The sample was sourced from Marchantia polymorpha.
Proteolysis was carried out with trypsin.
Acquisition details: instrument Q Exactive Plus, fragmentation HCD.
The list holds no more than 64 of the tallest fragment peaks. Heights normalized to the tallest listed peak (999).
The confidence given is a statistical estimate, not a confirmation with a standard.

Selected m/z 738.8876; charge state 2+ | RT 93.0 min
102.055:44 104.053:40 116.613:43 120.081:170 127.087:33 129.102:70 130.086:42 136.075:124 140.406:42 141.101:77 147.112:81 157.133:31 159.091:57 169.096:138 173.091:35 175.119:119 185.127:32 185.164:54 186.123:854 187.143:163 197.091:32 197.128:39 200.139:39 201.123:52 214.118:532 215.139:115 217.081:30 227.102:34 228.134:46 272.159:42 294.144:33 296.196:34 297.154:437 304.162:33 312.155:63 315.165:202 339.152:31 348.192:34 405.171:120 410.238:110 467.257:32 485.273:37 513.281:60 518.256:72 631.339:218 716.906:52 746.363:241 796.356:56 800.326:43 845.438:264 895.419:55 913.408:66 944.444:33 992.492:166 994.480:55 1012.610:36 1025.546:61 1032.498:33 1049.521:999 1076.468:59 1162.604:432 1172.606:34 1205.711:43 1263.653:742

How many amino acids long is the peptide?
The peptide has 13 residues.

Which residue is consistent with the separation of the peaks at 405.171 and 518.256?
Difference 113.085, in line with leucine or isoleucine (L/I) (residue mass 113.084).

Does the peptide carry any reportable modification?
No reportable modification.

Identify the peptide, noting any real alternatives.
NVTLGFVDLLRDD
Match confidence: 99%

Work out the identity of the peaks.
120.081 imm F, 186.123 a2, 187.143 int TL-28, 197.091 b2-17, 197.128 int TL-18, 201.123 int VT, 214.118 b2, 215.139 int TL, 272.159 int TLG, 297.154 b3-18, 304.162 int GFV, 315.165 b3, 405.171 y3, 410.238 b4-18, 467.257 b5-18, 485.273 b5, 518.256 y4, 631.339 y5, 746.363 y6, 845.438 y7, 992.492 y8, 1032.498 y9-17, 1049.521 y9, 1162.604 y10, 1263.653 y11

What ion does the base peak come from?
m/z 1049.521 is identified as y9, representing the last 9 residues (GFVDLLRDD), charge 1+.

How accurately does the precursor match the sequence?
The error is -0.9 ppm, given a calculated m/z of 738.8883.

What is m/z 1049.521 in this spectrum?
That's y9 at m/z 1049.521, in other words the last 9 residues (GFVDLLRDD), charge 1+.

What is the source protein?
Ribulose bisphosphate carboxylase large chain (rbcL, X2KVH6), residues 340 to 352 (shared; other genes: 1).